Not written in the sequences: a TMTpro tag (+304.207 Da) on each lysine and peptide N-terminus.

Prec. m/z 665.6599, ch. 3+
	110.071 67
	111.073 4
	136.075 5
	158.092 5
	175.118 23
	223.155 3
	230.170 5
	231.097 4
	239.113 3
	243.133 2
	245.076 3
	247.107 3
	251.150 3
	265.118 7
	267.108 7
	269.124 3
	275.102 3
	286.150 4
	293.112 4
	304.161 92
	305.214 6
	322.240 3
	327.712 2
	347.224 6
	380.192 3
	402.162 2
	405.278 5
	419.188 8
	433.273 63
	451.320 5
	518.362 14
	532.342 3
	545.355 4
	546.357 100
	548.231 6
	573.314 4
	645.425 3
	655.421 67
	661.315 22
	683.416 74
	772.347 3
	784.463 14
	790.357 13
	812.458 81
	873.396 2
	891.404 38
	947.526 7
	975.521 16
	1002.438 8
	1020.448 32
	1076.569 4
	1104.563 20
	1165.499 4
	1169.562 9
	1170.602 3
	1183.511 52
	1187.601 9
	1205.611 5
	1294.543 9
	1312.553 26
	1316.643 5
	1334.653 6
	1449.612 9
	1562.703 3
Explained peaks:
175.12 y(1)
304.16 y(2)
419.19 y(3)
548.23 y(4)
661.32 y(5)
790.36 y(6)
891.40 y(7)
1020.45 y(8)
1183.51 y(9)
1312.55 y(10)
1449.61 y(11)
1562.70 y(12)
433.27 b(1)
546.36 b(2)
683.42 b(3)
812.46 b(4)
975.52 b(5)
1104.56 b(6)
1205.61 b(7)
1334.65 b(8)
158.09 y(1)-NH3
286.15 y(2)-H2O
402.16 y(3)-NH3
772.35 y(6)-H2O
873.40 y(7)-H2O
1002.44 y(8)-H2O
1165.50 y(9)-H2O
1294.54 y(10)-H2O
1187.60 b(7)-H2O
1316.64 b(8)-H2O
405.28 a(1)
518.36 a(2)
655.42 a(3)
784.46 a(4)
947.53 a(5)
1076.57 a(6)
223.16 internal LH-CO
231.10 internal ET
239.11 internal HE-CO
243.13 internal EL
245.08 internal ED
251.15 internal LH
265.12 internal EY-CO
267.11 internal HE
275.10 internal EY-H2O
293.11 internal EY
380.19 internal LHE
110.07 immonium H
136.08 immonium Y
305.21 whole tag
111.07 immonium H M+1
Possible sequences:
1. QLHEYETELEDER - 0.99
Modified residues: only the fixed ones
Molecular formula: C79[13C]7H132N20[15N]2O32
Share of listed intensity explained: 95%
Backbone bonds with an ion: 12 of 12
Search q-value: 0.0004
Neutral mass: 1993.958 Da

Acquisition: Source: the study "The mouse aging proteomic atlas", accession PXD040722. Sampled organism(s): Mus musculus. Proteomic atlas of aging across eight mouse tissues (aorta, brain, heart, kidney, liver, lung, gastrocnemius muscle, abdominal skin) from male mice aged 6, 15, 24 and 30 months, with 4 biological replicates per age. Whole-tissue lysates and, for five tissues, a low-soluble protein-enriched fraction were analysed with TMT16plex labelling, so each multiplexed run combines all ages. Conditions of this sample: strain: C57BL/6J; genotype: wild type; mixed in run: ages 6, 15, 24 and 30 months. Digestion was done with trypsin. Tandem mass spectra were obtained on Orbitrap Fusion Lumos.